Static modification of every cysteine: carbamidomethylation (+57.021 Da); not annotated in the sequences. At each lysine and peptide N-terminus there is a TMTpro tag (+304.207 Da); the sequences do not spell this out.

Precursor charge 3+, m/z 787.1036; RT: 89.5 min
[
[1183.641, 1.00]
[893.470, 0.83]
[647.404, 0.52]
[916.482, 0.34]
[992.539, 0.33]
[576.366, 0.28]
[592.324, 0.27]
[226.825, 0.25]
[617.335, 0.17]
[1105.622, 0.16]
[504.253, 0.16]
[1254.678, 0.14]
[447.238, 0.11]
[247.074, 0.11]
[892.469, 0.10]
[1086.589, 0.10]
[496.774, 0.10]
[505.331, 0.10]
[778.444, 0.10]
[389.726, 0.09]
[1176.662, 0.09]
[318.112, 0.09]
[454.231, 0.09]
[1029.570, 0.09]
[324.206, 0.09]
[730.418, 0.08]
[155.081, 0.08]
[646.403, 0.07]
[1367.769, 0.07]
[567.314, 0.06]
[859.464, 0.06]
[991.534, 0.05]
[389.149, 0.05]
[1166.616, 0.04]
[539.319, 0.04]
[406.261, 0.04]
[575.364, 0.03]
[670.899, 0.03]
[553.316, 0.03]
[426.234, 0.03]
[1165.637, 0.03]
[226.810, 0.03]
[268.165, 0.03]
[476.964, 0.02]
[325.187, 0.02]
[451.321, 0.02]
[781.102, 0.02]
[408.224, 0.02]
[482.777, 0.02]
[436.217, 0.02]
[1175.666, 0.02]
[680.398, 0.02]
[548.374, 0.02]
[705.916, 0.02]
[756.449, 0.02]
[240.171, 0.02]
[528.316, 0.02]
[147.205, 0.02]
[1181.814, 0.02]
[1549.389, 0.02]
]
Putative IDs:
* TVAAMDVLAPGIGEIIGGSQR 99%
Theoretical neutral mass: 2358.2902 Da | Precursor mass error: -0.5 ppm | Bond coverage: 16 of 20 | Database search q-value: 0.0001 | Neutral mass: 2358.289 Da | Residues the ladder does not order: G17-R21
Fragment annotation:
155.081 → internal PG
247.074 → internal MD
268.165 → internal PGI
318.112 → internal AMD
325.187 → internal PGIG
389.149 → internal AAMD
406.261 → b1
454.231 → internal PGIGE
504.253 → y5
505.331 → b2
548.374 → a3
567.314 → internal PGIGEI
576.366 → b3
592.324 → y12(2+)
617.335 → y6
647.404 → b4
730.418 → y7
778.444 → b5
781.102 → precursor-H2O(3+)
859.464 → y8
892.469 → y18(2+)
893.470 → b6
916.482 → y9
992.539 → b7
1029.570 → y10
1086.589 → y11
1105.622 → b8
1165.637 → y12-H2O
1166.616 → y12-NH3
1176.662 → b9
1183.641 → y12
1254.678 → y13
1367.769 → y14

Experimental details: Cleaved with trypsin. The instrument was Orbitrap Fusion Lumos.